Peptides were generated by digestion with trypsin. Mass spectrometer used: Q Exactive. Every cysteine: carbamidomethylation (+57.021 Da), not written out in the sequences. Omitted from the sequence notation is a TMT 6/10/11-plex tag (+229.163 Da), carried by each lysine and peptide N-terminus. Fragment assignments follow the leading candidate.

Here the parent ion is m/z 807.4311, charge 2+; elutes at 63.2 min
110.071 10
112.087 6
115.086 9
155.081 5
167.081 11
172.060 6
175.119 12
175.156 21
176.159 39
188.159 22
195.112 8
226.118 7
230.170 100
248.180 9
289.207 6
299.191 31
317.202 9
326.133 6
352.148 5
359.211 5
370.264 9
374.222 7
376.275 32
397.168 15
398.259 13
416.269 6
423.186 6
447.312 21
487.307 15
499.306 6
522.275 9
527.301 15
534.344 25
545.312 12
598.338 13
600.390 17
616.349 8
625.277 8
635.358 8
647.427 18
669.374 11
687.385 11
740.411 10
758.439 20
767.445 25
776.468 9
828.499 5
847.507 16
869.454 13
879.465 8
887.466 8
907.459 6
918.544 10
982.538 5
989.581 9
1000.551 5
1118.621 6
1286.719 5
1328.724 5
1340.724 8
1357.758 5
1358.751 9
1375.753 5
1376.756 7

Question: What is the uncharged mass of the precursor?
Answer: M = (m/z − 1.00728) × 2 = 1612.848 Da.

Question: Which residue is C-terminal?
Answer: Lysine [K].

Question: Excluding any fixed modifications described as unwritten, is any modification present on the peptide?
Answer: Yes, list phosphorylation on S1.

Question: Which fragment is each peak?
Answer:
230.170 cleaved tag
376.275 y1+
534.344 y3+
447.312 y2+
758.439 precursor-H3PO4++
647.427 y4+
847.507 y6+
397.168 b1+
527.301 b3-H3PO4+
869.454 b7-H3PO4+
398.259 b2-H3PO4+
598.338 b4-H3PO4+
669.374 b5-H3PO4+
740.411 b6-H3PO4+
918.544 y7+
989.581 y8+
776.468 y5+
625.277 b3+
1118.621 y9+
982.538 b8-H3PO4+

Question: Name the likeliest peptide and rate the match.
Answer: S(ph)VEAAAELSAK (very strong, 99%)

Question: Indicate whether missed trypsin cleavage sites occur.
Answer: No missed sites.